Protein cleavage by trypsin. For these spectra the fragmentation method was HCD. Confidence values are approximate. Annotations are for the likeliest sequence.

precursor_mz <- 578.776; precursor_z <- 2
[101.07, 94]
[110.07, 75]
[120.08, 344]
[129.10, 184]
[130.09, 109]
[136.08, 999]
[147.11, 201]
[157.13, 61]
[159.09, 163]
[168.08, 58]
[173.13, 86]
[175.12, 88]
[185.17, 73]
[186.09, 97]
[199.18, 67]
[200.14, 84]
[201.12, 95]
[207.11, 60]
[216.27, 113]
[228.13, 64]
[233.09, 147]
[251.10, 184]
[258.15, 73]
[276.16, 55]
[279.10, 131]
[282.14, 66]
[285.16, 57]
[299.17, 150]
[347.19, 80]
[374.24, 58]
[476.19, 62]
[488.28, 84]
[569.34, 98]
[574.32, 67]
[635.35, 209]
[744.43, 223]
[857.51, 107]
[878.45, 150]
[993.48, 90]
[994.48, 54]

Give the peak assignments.
120.08 → F immonium
129.10 → y1-H2O
130.09 → y1-NH3
136.08 → Y immonium
147.11 → y1
159.09 → W immonium
200.14 → internal NL-CO
228.13 → internal NL
251.10 → a2
279.10 → b2
374.24 → y3
488.28 → y4
635.35 → y5
878.45 → y7
993.48 → y8

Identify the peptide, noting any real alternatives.
1. YDGWFNNLK: 0.99
Another precursor seems to contribute: QGLLGINIAEK (2+), giving b2 186.09, y2 276.16, b3 299.17, y3 347.19, y5 574.32, y7 744.43, y8 857.51